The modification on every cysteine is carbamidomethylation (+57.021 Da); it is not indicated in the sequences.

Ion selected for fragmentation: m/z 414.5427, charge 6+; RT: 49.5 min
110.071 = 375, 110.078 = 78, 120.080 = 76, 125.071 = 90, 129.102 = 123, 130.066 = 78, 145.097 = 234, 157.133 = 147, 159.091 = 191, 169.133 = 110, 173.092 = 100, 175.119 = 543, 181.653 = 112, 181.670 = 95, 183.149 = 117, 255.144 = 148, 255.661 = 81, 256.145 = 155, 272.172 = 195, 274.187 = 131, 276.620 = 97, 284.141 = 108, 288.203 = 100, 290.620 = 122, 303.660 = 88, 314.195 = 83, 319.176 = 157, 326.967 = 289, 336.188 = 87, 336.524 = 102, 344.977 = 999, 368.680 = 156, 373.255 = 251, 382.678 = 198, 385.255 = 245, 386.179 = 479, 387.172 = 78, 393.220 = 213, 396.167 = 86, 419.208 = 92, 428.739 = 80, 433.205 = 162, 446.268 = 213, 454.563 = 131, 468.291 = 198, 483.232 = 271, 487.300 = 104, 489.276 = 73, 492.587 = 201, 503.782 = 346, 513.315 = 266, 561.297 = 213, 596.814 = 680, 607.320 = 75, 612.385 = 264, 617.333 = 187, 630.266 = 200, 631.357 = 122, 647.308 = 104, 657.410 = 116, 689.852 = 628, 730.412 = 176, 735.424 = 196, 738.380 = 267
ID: TAITHGM[Oxidation]HAAPWADDRPGAHVVR
Estimated probability: 0.99
Modifications: oxidation on M7 | Elemental formula: C107H164N36O31S | Error: +1.7 ppm | Share of listed intensity explained: 40% | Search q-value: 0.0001 | Protein: Probable acyl-CoA dehydrogenase FadE8 (fadE8, I6X9J0) | Organism: Mycobacterium tuberculosis | Order taken from the database: T1-A2, I3-H8, P17-A19
Marked peaks:
mz,ion
175.119,y1
274.187,y2
373.255,y3
255.661,y4(2+)
735.424,y7
446.268,y8(2+)
503.782,y9(2+)
336.188,y9(3+)
561.297,y10(2+)
596.814,y11(2+)
689.852,y12(2+)
738.380,y13(2+)
492.587,y13(3+)
173.092,b2
433.205,b8(2+)
145.097,a2
110.071,imm H
159.091,imm W
336.524,y9(3+) 13C

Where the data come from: Biological source: Mycobacterium tuberculosis H37Rv. Proteolysis: trypsin. Acquisition instrument: Orbitrap Eclipse.